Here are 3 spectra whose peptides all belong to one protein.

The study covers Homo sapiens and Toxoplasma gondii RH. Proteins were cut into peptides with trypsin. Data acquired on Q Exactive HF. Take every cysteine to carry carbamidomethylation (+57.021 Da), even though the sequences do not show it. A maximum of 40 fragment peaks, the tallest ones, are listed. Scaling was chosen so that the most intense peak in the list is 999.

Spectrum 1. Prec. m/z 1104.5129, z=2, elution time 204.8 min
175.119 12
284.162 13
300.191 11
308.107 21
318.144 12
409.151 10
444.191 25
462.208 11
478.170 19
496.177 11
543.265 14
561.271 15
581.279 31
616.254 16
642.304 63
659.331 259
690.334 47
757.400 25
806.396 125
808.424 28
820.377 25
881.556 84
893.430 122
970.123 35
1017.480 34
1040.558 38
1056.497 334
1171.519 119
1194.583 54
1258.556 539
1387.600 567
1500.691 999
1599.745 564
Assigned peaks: 175.119 = y1 +R | 659.331 = y5 | 806.396 = y6 +F | 893.430 = y7 +S | 1056.497 = y8 +Y | 1171.519 = y9 +D | 1258.556 = y10 +S | 1387.600 = y11 +E | 1500.691 = y12 +L | 1599.745 = y13 +V | 308.107 = b2 +FC | 409.151 = b3 +T | 642.304 = y5-NH3 | 478.170 = b4-H2O | 690.334 = b6-H2O | 300.191 = internal SLV
Candidate sequences:
* FCTSLVLESDYSFPQMQR, 99%

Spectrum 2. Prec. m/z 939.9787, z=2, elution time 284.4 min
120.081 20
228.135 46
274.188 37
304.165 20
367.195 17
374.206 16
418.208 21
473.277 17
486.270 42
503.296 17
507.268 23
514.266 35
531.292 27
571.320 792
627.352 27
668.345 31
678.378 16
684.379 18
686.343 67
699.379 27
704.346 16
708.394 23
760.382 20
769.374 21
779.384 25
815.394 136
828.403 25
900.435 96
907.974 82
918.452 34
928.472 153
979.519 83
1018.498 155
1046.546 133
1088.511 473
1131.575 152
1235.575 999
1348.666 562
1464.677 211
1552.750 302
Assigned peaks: 274.188 = y2 +VR | 571.320 = y5 +PAE | 686.343 = y6 +D | 815.394 = y7 +E | 928.472 = y8 +I | 1088.511 = y9 +C | 1235.575 = y10 +F | 1348.666 = y11 +I | 1552.750 = y13 +GF | 228.135 = b2 +LN | 531.292 = b5 +VGF | 668.345 = y6-H2O | 367.195 = b4-NH3 | 514.266 = b5-NH3 | 627.352 = b6-NH3 | 1046.546 = b9-H2O | 503.296 = a5 | 304.165 = internal VGF | 418.208 = internal NVGF | 120.081 = Imm-F
Candidate sequences:
* LNVGFIFCIEDPAEVR, 99%

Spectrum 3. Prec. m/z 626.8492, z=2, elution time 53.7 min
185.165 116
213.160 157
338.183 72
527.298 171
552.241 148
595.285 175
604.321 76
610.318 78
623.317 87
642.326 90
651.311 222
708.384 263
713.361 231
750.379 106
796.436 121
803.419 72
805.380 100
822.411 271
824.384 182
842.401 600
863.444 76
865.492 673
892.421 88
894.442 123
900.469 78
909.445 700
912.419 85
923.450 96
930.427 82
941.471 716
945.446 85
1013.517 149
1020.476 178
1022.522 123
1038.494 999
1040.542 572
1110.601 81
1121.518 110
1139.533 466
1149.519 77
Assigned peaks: 527.298 = y5 | 642.326 = y6 +D | 713.361 = y7 +A | 842.401 = y8 +E | 941.471 = y9 +V | 1040.542 = y10 +V | 213.160 = b2 +VL | 824.384 = y8-H2O | 923.450 = y9-H2O | 1022.522 = y10-H2O | 185.165 = a2
Candidate sequences:
* VLVVEADHVGSK, 99%

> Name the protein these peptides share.
60S acidic ribosomal protein P0 (BN1205_071330, A0A0F7VC17, Toxoplasma gondii).

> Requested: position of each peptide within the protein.
VLVVEADHVGSK (28-39), LNVGFIFCIEDPAEVR (85-100), FCTSLVLESDYSFPQMQR (248-265).

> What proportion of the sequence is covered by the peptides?
A total of 46 of 314 residues (15%).